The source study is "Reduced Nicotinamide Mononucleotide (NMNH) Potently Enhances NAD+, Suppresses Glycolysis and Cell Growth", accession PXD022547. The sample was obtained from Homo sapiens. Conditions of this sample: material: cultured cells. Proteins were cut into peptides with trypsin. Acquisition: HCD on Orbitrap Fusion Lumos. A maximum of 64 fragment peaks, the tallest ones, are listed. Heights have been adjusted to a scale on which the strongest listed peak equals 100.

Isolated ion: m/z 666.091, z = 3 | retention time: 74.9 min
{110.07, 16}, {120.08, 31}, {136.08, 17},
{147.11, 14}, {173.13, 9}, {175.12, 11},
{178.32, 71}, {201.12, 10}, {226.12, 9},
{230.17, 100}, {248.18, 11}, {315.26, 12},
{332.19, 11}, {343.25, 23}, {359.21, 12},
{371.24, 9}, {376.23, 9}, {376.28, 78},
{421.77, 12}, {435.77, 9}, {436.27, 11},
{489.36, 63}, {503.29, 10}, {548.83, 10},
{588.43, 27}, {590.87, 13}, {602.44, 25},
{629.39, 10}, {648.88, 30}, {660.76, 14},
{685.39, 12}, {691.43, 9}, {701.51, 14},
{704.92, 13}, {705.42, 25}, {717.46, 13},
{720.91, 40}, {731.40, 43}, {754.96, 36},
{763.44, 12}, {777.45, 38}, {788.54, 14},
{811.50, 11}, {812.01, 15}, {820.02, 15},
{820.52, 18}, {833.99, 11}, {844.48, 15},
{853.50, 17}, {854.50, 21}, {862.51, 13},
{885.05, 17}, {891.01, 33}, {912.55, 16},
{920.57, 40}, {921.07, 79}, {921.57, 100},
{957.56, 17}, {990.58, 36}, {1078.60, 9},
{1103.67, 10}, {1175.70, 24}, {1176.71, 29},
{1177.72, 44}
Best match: [TMT6plex]-ELLREPAGLSLVLK[TMT6plex], probability 99%
Modified residues: a TMT 6/10/11-plex tag on the N-terminus and a TMT 6/10/11-plex tag on K14
Elemental formula: C86[13C]8H164N20[15N]2O24
Calculated mass: 1995.2498 Da
Explained intensity: 23%
Protein: Connector enhancer of kinase suppressor of ras 1 (CNKSR1, Q969H4)
Precursor neutral mass: 1995.251 Da
Order not shown by the fragments: L2-R4, P6-L9
Peak labels:
{110.07, 16} "?", {120.08, 31} "?", {136.08, 17} "?",
{147.11, 14} "?", {173.13, 9} "?", {175.12, 11} "?",
{178.32, 71} "?", {201.12, 10} "?", {226.12, 9} "?",
{230.17, 100} "whole tag", {248.18, 11} "?", {315.26, 12} "?",
{332.19, 11} "?", {343.25, 23} "?", {359.21, 12} "b1",
{371.24, 9} "b4^2", {376.23, 9} "?", {376.28, 78} "y1",
{421.77, 12} "?", {435.77, 9} "b5^2", {436.27, 11} "?",
{489.36, 63} "y2", {503.29, 10} "?", {548.83, 10} "?",
{588.43, 27} "y3", {590.87, 13} "?", {602.44, 25} "?",
{629.39, 10} "?", {648.88, 30} "?", {660.76, 14} "?",
{685.39, 12} "?", {691.43, 9} "?", {701.51, 14} "y4",
{704.92, 13} "b11^2", {705.42, 25} "?", {717.46, 13} "?",
{720.91, 40} "?", {731.40, 43} "?", {754.96, 36} "?",
{763.44, 12} "?", {777.45, 38} "?", {788.54, 14} "y5",
{811.50, 11} "?", {812.01, 15} "?", {820.02, 15} "?",
{820.52, 18} "?", {833.99, 11} "?", {844.48, 15} "?",
{853.50, 17} "b5-NH3", {854.50, 21} "?", {862.51, 13} "?",
{885.05, 17} "?", {891.01, 33} "?", {912.55, 16} "?",
{920.57, 40} "?", {921.07, 79} "?", {921.57, 100} "?",
{957.56, 17} "?", {990.58, 36} "?", {1078.60, 9} "?",
{1103.67, 10} "?", {1175.70, 24} "?", {1176.71, 29} "?",
{1177.72, 44} "?"